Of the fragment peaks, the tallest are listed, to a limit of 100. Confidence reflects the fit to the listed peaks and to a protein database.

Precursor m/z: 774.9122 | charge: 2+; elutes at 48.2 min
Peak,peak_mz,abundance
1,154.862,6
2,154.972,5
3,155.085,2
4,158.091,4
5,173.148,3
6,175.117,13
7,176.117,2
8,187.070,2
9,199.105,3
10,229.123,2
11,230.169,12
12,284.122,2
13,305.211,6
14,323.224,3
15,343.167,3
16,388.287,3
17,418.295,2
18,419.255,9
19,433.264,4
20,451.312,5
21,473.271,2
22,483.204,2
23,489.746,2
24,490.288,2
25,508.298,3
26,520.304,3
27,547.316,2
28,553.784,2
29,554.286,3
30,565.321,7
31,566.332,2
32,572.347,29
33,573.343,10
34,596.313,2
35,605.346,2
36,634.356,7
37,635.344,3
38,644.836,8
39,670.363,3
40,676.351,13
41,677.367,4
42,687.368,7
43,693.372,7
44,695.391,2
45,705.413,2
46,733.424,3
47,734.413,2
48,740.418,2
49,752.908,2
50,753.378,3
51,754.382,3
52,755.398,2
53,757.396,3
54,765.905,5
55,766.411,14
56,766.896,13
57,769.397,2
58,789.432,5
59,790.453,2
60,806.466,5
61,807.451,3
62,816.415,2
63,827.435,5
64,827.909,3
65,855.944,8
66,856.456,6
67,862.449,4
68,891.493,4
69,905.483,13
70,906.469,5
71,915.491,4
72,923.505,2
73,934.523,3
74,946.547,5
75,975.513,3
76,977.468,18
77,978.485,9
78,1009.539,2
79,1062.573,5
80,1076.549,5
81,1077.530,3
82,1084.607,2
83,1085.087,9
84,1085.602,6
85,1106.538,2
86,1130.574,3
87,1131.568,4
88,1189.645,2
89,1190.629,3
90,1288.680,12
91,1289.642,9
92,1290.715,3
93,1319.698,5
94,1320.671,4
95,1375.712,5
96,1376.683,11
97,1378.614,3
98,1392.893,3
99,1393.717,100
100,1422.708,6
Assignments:
y1 +R: 175.117
y4 +LNA: 473.271
y5 +V: 572.347
y6 +D: 687.368
y7 +E: 816.415
y8 +V: 915.491
y10 +TN: 1130.574
b1 +(tmtpro)-N: 419.255
b2 +T: 520.304
b3 +N: 634.356
b4 +V: 733.424
b5 +E: 862.449
b6 +D: 977.468
b7 +V: 1076.549
b8 +L: 1189.645
y1-NH3: 158.091
y3-NH3: 343.167
y6-NH3: 670.363
a4: 705.413
p-H2O++: 765.905
p-NH3++: 766.411
whole tag: 305.211
Suggested sequence: (tmtpro)-NTNVEDVLNAR
Conf.: almost certain
Modifications: a TMTpro tag on the N-terminus | Elemental formula: C58[13C]7H110N18[15N]2O23 | Calculated mass: 1547.8228 Da | Error: -8.4 ppm | Share of listed intensity explained: 25% | Bond coverage: 9 of 10 | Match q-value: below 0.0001 | Neutral mass: 1547.810 Da | Residues whose order the peaks leave open: N9-A10

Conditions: Species listed for the study: Homo sapiens and Bos taurus. The protease here was trypsin. These are HCD spectra acquired on Orbitrap Ascend.